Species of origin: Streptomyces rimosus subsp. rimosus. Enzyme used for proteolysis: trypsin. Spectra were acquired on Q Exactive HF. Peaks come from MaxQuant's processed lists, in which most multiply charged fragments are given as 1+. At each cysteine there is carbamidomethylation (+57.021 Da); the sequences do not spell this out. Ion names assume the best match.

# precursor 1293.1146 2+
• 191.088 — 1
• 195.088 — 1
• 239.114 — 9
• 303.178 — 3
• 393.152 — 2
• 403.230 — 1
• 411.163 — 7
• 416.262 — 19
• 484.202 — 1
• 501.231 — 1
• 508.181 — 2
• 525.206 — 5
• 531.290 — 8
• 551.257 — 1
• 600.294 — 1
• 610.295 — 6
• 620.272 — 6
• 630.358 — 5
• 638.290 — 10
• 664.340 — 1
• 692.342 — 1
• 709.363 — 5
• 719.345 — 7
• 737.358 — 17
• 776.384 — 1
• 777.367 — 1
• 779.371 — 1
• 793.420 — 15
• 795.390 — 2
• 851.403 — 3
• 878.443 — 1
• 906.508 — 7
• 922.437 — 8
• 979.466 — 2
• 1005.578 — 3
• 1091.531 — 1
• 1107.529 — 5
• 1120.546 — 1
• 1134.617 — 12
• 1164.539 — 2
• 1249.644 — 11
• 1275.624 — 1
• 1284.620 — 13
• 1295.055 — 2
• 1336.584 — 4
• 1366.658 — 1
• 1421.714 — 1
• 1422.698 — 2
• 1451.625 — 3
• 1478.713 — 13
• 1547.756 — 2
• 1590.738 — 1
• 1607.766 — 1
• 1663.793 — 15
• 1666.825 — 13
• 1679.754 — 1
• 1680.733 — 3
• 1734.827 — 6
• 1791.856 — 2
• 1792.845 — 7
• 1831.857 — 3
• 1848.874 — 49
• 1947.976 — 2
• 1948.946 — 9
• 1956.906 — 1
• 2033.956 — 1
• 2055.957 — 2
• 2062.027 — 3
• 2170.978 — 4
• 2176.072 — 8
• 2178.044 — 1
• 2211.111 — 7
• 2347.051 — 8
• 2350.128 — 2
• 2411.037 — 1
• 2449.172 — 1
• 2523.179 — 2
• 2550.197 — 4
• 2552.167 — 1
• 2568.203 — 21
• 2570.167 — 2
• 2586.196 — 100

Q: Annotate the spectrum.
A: 303.178: y2 +QR | 416.262: y3 +L | 531.290: y4 +D | 630.358: y5 +V | 793.420: y6 +Y | 906.508: y7 +I | 1005.578: y8 +V | 1134.617: y9 +E | 1249.644: y10 +D | 1478.713: y13 +GGD | 1663.793: y15 +GQ | 1734.827: y16 +A | 1791.856: y17 +G | 1848.874: y18 +G | 239.114: b2 +HT | 411.163: b4 +GD | 525.206: b5 +N | 638.290: b6 +L | 737.358: b7 +V | 851.403: b9 +GG | 922.437: b10 +A | 979.466: b11 +G | 1107.529: b12 +Q | 1164.539: b13 +G | 1336.584: b15 +GD | 1451.625: b16 +D | 1831.857: y18-NH3 | 393.152: b4-H2O | 508.181: b5-NH3 | 719.345: b7-H2O | 610.295: a6 | 709.363: a7

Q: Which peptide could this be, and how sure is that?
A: HTGDNLVGGAGQGGDDEVIYVDLQR (confidence 99%)

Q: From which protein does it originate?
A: Stress response protein SCP2 (yceC1, A0ABY3YVC0), residues 79 to 103.

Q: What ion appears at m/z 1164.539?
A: The signal at m/z 1164.539 is annotated b13: the first 13 residues (HTGDNLVGGAGQG), charge 1+.

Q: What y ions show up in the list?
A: y2, y3, y4, y5, y6, y7, y8, y9, y10, y13, y15, y16, y17 and y18.

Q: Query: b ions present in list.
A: b2, b4, b5, b6, b7, b9, b10, b11, b12, b13, b15 and b16.